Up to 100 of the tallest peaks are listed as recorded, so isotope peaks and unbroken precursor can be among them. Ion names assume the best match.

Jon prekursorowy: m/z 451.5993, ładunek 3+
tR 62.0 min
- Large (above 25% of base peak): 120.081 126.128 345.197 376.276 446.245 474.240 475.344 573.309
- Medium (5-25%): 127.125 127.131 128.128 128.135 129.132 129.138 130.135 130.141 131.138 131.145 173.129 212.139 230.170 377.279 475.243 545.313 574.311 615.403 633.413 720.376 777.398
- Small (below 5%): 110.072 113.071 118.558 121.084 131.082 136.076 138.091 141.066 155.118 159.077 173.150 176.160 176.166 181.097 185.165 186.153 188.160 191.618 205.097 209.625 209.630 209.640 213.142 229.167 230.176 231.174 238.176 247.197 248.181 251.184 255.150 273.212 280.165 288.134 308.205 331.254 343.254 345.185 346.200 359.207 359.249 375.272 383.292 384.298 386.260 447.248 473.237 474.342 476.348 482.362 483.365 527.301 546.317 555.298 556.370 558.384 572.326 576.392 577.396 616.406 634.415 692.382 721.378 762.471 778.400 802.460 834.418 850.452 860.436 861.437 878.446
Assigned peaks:
mz,ion
376.276,y1
475.344,y2
238.176,y2^2
576.392,y3
633.413,y4
345.197,b1
474.240,b2
573.309,b3
720.376,b4
777.398,b5
878.446,b6
359.249,y1-17
558.384,y3-18
615.403,y4-18
308.205,y4-18^2
762.471,y5-18
555.298,b3-18
860.436,b6-18
446.245,a2
545.313,a3
692.382,a4
850.452,a6
131.082,int GT-28
141.066,int GT-18
159.077,int GT
205.097,int FG
120.081,Imm-F
230.170,tag ion
126.128,reporter
127.125,reporter
127.131,reporter
128.128,reporter
128.135,reporter
129.132,reporter
129.138,reporter
130.135,reporter
130.141,reporter
131.138,reporter
131.145,reporter
121.084,Imm-F isotope
231.174,tag ion isotope
346.200,b1 isotope
377.279,y1 isotope
447.248,a2 isotope
475.243,b2 isotope
476.348,y2 isotope
546.317,a3 isotope
574.311,b3 isotope
577.396,y3 isotope
616.406,y4-18 isotope
634.415,y4 isotope
721.378,b4 isotope
778.400,b5 isotope
861.437,b6-18 isotope
Rank 1: (+229.16)-DEVFGTVK(+229.16)
Estimated probability: 0.99
Alternative assignments: none found
Mods: a TMT 6/10/11-plex tag on the N-terminus and a TMT 6/10/11-plex tag on K8
Elemental formula: C56[13C]8H103N11[15N]2O18
Precursor error: +0.6 ppm
Bonds covered: 7 of 7
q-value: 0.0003
Organism: Homo sapiens
Measured neutral mass: 1351.776 Da
Residues the ladder does not order: none

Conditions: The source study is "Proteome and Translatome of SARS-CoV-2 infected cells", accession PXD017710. Taxon: Homo sapiens. Experimental condition: run type: fraction series; material: cells; fraction: 4. Protein digestion was performed with trypsin. Spectra from Q Exactive HF, fragmentation method HCD.